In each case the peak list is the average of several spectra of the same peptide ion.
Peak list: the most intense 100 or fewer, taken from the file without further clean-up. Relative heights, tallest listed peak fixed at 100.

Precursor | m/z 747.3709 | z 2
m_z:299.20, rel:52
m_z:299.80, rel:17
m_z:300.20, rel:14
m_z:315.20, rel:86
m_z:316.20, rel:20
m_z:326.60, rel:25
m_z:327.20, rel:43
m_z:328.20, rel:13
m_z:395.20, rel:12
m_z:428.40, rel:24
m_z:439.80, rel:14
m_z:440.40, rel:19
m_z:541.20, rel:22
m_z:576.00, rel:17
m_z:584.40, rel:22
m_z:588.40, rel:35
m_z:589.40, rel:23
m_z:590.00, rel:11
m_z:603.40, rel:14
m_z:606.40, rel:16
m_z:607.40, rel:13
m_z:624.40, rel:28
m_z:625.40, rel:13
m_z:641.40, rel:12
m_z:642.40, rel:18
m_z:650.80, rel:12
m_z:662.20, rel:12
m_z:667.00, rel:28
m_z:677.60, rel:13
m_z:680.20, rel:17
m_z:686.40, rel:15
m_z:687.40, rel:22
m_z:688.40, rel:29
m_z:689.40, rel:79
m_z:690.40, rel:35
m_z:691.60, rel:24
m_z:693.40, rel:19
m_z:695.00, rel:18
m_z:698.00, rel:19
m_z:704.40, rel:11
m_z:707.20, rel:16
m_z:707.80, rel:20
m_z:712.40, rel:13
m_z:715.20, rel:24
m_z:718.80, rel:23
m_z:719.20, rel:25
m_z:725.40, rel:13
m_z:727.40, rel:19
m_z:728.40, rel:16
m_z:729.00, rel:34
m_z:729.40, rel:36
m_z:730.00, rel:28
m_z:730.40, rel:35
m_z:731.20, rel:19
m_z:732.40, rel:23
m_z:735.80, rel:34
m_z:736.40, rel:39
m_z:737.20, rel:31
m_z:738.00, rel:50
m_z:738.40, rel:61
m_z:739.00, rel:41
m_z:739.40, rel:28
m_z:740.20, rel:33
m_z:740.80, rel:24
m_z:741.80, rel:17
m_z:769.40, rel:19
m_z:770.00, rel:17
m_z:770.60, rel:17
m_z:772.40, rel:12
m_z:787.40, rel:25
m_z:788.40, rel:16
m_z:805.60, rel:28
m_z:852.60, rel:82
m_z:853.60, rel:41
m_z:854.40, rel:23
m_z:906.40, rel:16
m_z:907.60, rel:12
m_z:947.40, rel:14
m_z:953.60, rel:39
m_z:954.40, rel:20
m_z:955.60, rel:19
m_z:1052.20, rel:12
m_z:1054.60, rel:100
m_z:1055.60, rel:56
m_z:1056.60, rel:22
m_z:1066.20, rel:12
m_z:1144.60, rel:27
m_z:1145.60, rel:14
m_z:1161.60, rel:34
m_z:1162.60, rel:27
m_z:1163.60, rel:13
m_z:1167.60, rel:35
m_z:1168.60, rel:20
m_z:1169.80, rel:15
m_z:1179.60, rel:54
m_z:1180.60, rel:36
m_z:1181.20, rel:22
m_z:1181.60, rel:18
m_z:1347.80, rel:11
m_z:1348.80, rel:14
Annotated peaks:
- 1054.60: y9
- 315.20: y3
- 852.60: y7
- 689.40: y6
- 738.40: prec-H2O++
- 1055.60: y9 M+1
- 1179.60: b9
- 299.20: a2
- 327.20: b2
- 853.60: y7 M+1
- 953.60: y8
- 1180.60: b9 M+1
- 690.40: y6 M+1
- 588.40: y5
- 1167.60: y10
- 1161.60: b9-H2O
- 624.40: b5-H2O
- 1162.60: b9-H2O M+1
- 787.40: b6-H2O
- 428.40: y4
- 541.20: b4
- 584.40: y10++
- 1168.60: y10 M+1
- 954.40: y8 M+1
- 440.40: b3
- 642.40: b5
- 906.40: b7
- 788.40: b6-H2O M+1
- 625.40: b5-H2O M+1
- 907.60: b7 M+1
Top hit: YYITTYTC[+57.0215]IPAK, probability 99%
Chemical formula: C70H104N14O20S; Intensity explained: 44%; Bond coverage: 8 of 11; Order taken from the database: P10-K12

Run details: The origin of the sample is Danio rerio. Fragmentation mode: CID. Fragment tolerance: 0.5 m/z.